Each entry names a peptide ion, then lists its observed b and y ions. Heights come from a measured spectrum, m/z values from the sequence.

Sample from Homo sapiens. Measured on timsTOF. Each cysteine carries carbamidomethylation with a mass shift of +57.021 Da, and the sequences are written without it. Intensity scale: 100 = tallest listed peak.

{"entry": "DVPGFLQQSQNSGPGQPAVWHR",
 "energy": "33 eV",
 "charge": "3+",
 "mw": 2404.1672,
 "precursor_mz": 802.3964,
 "mz": [299.1664, 312.1554, 312.1779, 383.2114, 498.2572, 516.2453, 524.2778, 552.7885, 596.3045, 668.3627, 760.8713, 765.4155, 888.9299, 893.4741, 945.4719, 1047.5168, 1047.5482, 1096.0432, 1104.5697, 1191.6018],
 "intensity": [64, 42, 26, 65, 21, 59, 76, 26, 50, 40, 39, 71, 28, 24, 50, 28, 65, 100, 17, 17],
 "ion": ["y4^2", "b3", "y2", "y6^2", "y3", "b5", "y9^2", "y10^2", "y11^2", "y5", "y14^2", "y6", "y16^2", "y7", "y17^2", "y19^2", "y9", "y20^2", "y10", "y11"]}

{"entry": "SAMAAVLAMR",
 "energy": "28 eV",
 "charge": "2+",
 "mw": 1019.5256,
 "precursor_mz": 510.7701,
 "mz": [377.1966, 490.2806, 589.3490, 644.3436, 660.3862, 731.4233, 862.4637, 933.5009],
 "intensity": [91, 70, 82, 100, 70, 80, 43, 39],
 "ion": ["y3", "y4", "y5", "b7", "y6", "y7", "y8", "y9"]}

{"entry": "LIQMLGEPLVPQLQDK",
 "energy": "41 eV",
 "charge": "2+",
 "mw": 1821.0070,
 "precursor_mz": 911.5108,
 "mz": [355.2340, 486.2745, 503.2824, 599.3585, 656.3800, 728.3937, 785.4226, 827.4622, 940.5462, 1037.5990, 1094.6278, 1166.6416, 1223.6631],
 "intensity": [100, 62, 49, 71, 72, 34, 87, 49, 65, 49, 65, 21, 34],
 "ion": ["b3", "b4", "y4", "b5", "b6", "y6", "b7", "y7", "y8", "y9", "b10", "y10", "y11"]}

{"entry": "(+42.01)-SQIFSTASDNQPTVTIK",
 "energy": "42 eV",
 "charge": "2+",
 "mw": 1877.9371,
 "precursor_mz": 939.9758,
 "mz": [258.1085, 361.2445, 371.1925, 518.2609, 605.2930, 658.4134, 777.3777, 900.5149, 1015.5419, 1102.5739, 1173.6110, 1221.5382, 1274.6587, 1361.6907, 1508.7592, 1621.8431],
 "intensity": [54, 77, 100, 93, 34, 41, 27, 30, 47, 32, 53, 40, 32, 42, 48, 25],
 "ion": ["b2", "y3", "b3", "b4", "b5", "y6", "b7", "y8", "y9", "y10", "y11", "b11", "y12", "y13", "y14", "y15"]}

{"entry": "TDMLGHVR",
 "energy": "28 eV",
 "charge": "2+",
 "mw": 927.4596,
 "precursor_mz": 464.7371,
 "mz": [217.0819, 274.1874, 348.1224, 411.2463, 468.2677, 581.3518, 655.2868, 712.3923, 754.3552, 827.4193],
 "intensity": [47, 19, 33, 21, 100, 34, 12, 21, 17, 24],
 "ion": ["b2", "y2", "b3", "y3", "y4", "y5", "b6", "y6", "b7", "y7"]}

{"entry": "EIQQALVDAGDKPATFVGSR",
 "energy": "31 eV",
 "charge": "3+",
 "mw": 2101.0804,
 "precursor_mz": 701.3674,
 "mz": [243.1339, 319.1725, 371.1925, 417.7271, 418.2408, 481.7745, 499.2511, 565.3093, 567.7988, 570.2882, 603.3173, 660.8307, 666.3569, 683.3541, 683.3723, 710.3650, 718.8726, 737.3940, 766.9070, 782.4407, 802.4255, 834.4468, 866.4548, 930.4841, 962.5418, 968.5048, 1077.5687, 1134.5902, 1140.5531, 1205.6273, 1268.6481, 1320.6543, 1419.7227],
 "intensity": [32, 32, 37, 24, 37, 24, 58, 15, 41, 15, 40, 38, 26, 25, 34, 87, 15, 15, 71, 26, 100, 30, 68, 66, 19, 19, 26, 17, 37, 24, 10, 13, 11],
 "ion": ["b2", "y3", "b3", "y8^2", "y4", "y9^2", "b4", "y5", "y11^2", "b5", "y12^2", "y13^2", "y6", "b13^2", "b6", "y14^2", "b14^2", "y7", "y15^2", "b7", "y16^2", "y8", "y17^2", "y18^2", "y9", "b9", "y10", "y11", "b11", "y12", "b12", "y13", "y14"]}